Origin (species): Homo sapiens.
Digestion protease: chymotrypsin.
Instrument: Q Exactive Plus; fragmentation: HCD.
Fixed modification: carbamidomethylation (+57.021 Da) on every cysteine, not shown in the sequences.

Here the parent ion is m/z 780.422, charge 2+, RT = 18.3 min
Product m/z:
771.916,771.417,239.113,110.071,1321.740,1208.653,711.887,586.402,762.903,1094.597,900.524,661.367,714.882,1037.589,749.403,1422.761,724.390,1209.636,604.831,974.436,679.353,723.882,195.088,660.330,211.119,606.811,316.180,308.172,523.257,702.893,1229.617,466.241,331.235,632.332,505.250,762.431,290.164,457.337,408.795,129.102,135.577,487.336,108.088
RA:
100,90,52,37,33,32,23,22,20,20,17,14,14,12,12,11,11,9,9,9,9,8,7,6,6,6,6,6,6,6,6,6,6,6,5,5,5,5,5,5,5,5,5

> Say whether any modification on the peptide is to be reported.
The answer is no.

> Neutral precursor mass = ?
1558.829 Da. Working: subtract the proton mass 1.00728 from the m/z, then multiply by 2.

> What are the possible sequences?
HTINGHNAEVRKAL (very strong)

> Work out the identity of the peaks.
110.071 imm H
195.088 int. GH
211.119 a2
239.113 b2
331.235 y3
466.241 b4
487.336 y4
505.250 b5-H2O
523.257 b5
586.402 y5
604.831 y11 2+
660.330 b6
661.367 y12 2+
679.353 b12 2+
702.893 y13-H2O 2+
711.887 y13 2+
714.882 b13 2+
771.417 prec-H2O 2+
771.916 prec-NH3 2+
900.524 y8
974.436 b9
1037.589 y9
1094.597 y10
1208.653 y11
1229.617 b11
1321.740 y12
1422.761 y13

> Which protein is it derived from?
Heterogeneous nuclear ribonucleoproteins A2/B1 (HNRNPA2B1, P22626), residues 175 to 188.

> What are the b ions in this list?
b2, b4, b5, b6, b9, b11, b12 and b13.